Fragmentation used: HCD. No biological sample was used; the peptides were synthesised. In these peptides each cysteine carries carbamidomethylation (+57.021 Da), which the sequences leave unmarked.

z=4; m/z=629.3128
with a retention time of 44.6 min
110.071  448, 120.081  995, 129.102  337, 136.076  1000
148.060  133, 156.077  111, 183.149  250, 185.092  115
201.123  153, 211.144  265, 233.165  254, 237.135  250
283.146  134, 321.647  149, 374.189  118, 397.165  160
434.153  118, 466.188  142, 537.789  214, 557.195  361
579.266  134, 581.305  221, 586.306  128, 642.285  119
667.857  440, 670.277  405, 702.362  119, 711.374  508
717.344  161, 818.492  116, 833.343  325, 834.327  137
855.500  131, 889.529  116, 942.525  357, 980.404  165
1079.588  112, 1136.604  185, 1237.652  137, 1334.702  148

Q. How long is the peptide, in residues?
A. It contains 21 residues.

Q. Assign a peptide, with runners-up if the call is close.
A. VHCCLYFISPTGHSLRPLDLE
Confidence: 99%

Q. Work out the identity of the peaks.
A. {"immonium Y": 136.08, "immonium F": 120.08, "y13²⁺": 711.37, "immonium H": 110.07, "y12²⁺": 667.86, "b5": 670.28, "b4": 557.20, "y8": 942.53, "b6": 833.34, "internal PL": 211.14, "b2": 237.14, "internal PL-CO": 183.15, "y10": 1136.60, "b7": 980.40, "b3": 397.17, "internal IS": 201.12, "y12": 1334.70, "y11": 1237.65, "y1": 148.06, "y7": 855.50, "y5": 586.31, "a5": 642.29, "y13-H2O²⁺": 702.36, "internal CCL": 434.15, "internal SP": 185.09, "y9": 1079.59}

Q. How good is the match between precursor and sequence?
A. That is an error of +1.0 ppm, since the calculated m/z is 629.3122.

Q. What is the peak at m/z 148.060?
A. Peak m/z 148.060 -> y1: the last residue (E), charge 1+.